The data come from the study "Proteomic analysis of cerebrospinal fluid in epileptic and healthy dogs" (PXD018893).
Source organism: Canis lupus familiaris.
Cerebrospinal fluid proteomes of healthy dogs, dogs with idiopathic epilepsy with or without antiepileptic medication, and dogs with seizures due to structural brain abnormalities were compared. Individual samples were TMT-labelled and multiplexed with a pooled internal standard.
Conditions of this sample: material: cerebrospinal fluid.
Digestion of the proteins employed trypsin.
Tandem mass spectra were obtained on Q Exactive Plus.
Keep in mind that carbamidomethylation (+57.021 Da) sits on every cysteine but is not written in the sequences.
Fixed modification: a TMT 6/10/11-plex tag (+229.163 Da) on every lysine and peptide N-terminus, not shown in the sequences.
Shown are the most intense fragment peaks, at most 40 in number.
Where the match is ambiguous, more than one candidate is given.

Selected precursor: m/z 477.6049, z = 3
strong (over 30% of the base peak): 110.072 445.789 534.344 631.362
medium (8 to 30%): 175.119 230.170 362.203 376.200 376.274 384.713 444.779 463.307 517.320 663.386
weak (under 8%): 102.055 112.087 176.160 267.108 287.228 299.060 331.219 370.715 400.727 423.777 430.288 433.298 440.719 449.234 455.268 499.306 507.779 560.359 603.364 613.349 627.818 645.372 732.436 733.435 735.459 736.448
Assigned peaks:
376.274  y1 +K
463.307  y2 +S
534.344  y3 +A
663.386  y4 +E
400.727  y5++ +H
331.219  b1 +T
430.288  b2 +V
517.320  b3 +S
631.362  b4 +N
384.713  b5++ +H
449.234  b6++ +E
645.372  y4-H2O
499.306  b3-H2O
613.349  b4-H2O
376.200  b5-NH3++
440.719  b6-NH3++
603.364  a4
267.108  int(HE)
102.055  immonium E
110.072  immonium H
230.170  intact tag
First choice: TVSNHEASK [99%]
Modified residues: only the fixed ones
Formula: C55[13C]8H105N15[15N]2O20
Monoisotopic mass: 1429.7931 Da
Error: -0.2 ppm
Cleavage: one end was not made by the enzyme
Order taken from the database: none